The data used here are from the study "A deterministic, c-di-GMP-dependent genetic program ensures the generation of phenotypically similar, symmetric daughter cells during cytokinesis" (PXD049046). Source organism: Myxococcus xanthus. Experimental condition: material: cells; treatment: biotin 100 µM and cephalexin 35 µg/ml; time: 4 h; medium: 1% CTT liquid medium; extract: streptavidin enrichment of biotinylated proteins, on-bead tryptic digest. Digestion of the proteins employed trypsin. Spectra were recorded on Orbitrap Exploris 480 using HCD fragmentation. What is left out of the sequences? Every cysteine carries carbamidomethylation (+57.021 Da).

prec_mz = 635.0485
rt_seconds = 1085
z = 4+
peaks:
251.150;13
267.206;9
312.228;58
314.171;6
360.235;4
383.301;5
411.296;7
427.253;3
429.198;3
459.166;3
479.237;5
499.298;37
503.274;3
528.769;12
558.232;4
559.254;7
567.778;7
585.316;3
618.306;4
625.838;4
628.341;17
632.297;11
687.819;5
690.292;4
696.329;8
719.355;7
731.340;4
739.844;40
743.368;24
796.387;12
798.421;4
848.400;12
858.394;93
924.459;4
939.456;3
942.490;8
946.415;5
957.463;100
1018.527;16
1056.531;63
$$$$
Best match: VAQEMMQQISQEETTGDRDGKR
Confidence: high
Protein: DNA-directed RNA polymerase subunit beta' (rpoC, Q1D7U2) | Position in protein: 681-702 | Neutral mass: 2536.165 Da | Residues whose order the peaks leave open: V1-M5, E13-D19, G20-R22
Assigned peaks:
360.235 → y3+
559.254 → b5+
567.778 → y10++
632.297 → y11++
687.819 → y12-NH3++
690.292 → b6+
696.329 → y12++
739.844 → y13++
796.387 → y14++
946.415 → b8+